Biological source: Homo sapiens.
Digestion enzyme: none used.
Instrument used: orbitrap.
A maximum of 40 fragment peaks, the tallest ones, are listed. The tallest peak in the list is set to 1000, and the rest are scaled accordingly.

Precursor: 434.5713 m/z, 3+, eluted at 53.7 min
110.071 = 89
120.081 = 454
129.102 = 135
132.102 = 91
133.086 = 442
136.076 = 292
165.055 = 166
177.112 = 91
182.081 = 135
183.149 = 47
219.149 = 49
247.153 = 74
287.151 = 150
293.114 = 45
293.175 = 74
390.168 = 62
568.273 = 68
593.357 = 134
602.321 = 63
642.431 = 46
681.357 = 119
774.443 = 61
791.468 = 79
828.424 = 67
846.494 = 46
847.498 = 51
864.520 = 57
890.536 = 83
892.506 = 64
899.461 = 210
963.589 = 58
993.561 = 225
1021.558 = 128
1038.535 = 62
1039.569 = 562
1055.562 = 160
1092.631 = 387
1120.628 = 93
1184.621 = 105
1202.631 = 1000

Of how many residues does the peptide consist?
10 residues in total.

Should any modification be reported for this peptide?
No, none to report.

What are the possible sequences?
VFRAFLRTEY
Posterior probability: 99%
Close rivals: n/a

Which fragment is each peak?
1202.631 -> y9; 120.081 -> imm(F); 1092.631 -> a9; 136.076 -> imm(Y); 899.461 -> y7; 1055.562 -> y8; 182.081 -> y1; 681.357 -> y5; 1184.621 -> y9-H2O; 1120.628 -> b9; 890.536 -> b7; 568.273 -> y4; 828.424 -> y6; 1038.535 -> y8-NH3; 219.149 -> a2; 293.114 -> y2-H2O

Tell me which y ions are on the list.
y1, y4, y5, y6, y7, y8 and y9.

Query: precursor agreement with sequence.
The calculated m/z is 434.5715, so the error is -0.6 ppm.

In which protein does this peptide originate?
Regulator of G-protein signaling 19 (RGS19, P49795), residues 103 to 112.

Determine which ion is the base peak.
The signal at m/z 1202.631 is annotated y9: the last 9 residues (FRAFLRTEY), charge 1+.